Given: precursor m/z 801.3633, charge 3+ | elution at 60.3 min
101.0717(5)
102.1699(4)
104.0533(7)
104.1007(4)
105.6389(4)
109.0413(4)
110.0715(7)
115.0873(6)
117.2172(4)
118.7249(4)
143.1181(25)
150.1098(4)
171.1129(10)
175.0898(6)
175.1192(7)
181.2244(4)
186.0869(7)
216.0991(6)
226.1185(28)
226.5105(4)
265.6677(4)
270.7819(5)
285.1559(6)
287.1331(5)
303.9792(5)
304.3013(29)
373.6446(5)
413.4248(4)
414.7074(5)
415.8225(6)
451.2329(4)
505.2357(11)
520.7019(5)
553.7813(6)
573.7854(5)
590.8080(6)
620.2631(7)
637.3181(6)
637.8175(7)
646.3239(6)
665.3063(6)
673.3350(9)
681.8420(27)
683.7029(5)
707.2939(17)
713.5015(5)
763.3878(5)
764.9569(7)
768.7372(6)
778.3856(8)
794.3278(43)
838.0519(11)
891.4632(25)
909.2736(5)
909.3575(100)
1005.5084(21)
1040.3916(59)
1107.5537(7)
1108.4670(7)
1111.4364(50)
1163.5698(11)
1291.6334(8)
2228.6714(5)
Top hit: GINADGHLINTGQAMDSSDNSER
Confidence: almost certain, 99%
Modified residues: none
Elemental formula: C94H152N32O40S
Error: +4.8 ppm
Bonds covered: 16 of 22
Source protein: Transcription factor Sp3 (SP3, Q02447)
Precursor neutral mass: 2401.068 Da
Peak annotations: y1 +R = 175.1192 | y4 +NSE = 505.2357 | y5 +D = 620.2631 | y6 +S = 707.2939 | y7 +S = 794.3278 | y8 +D = 909.3575 | y9 +M = 1040.3916 | y9++ = 520.7019 | y10 +A = 1111.4364 | b2 +GI = 171.1129 | b3 +N = 285.1559 | b7 = 665.3063 | b8 +L = 778.3856 | b9 +I = 891.4632 | b10 +N = 1005.5084 | b11++ +T = 553.7813 | b12 +G = 1163.5698 | b13 +Q = 1291.6334 | b13++ = 646.3239 | b14++ +A = 681.8420 | y2-NH3 = 287.1331 | b12-NH3++ = 573.7854 | b13-H2O++ = 637.3181 | b13-NH3++ = 637.8175 | b14-NH3++ = 673.3350 | a2 = 143.1181 | internal NA = 186.0869 | internal NT = 216.0991 | Imm-Q = 101.0717 | Imm-M = 104.0533 | Imm-H = 110.0715

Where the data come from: The origin of the sample is Homo sapiens. The fragments were produced by HCD.